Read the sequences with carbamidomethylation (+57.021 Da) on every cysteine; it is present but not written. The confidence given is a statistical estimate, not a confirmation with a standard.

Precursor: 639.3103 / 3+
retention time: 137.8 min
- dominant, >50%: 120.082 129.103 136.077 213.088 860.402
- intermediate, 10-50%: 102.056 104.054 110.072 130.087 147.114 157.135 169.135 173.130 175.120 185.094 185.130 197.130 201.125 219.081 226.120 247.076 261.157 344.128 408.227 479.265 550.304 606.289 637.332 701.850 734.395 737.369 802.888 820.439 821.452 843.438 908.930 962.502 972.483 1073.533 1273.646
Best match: VPDMAESITEGTLAAFNK plus a sodium ion in place of a proton (+21.982 Da), site not determined
Reliability: 0.90
Organism: Candida albicans
Peak assignments: imm E = 102.056; imm M = 104.054; imm F = 120.082; y1-18 = 129.103; y1-17 = 130.087; y1 = 147.114; LA-28 internal = 157.135; a2 = 169.135; SI-28 internal = 173.130; PD-28 internal = 185.094; LA internal = 185.130; b2 = 197.130; SI internal = 201.125; PD internal = 213.088; DM-28 internal = 219.081; DM internal = 247.076; y2 = 261.157; PDM internal = 344.128; y3 = 408.227; y4 = 479.265; y5 = 550.304; y17(3+) = 606.289; y12(2+) = 637.332; y13(2+) = 701.850; y14(2+) = 737.369; y15(2+) = 802.888; y8 = 821.452; y16(2+) = 860.402; y17(2+) = 908.930; y9 = 972.483; y10 = 1073.533; y12 = 1273.646

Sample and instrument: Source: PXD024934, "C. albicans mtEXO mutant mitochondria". Material from Candida albicans was analysed. The proteins had been digested by trypsin. MS2 spectra: HCD, acquired on LTQ Orbitrap Elite.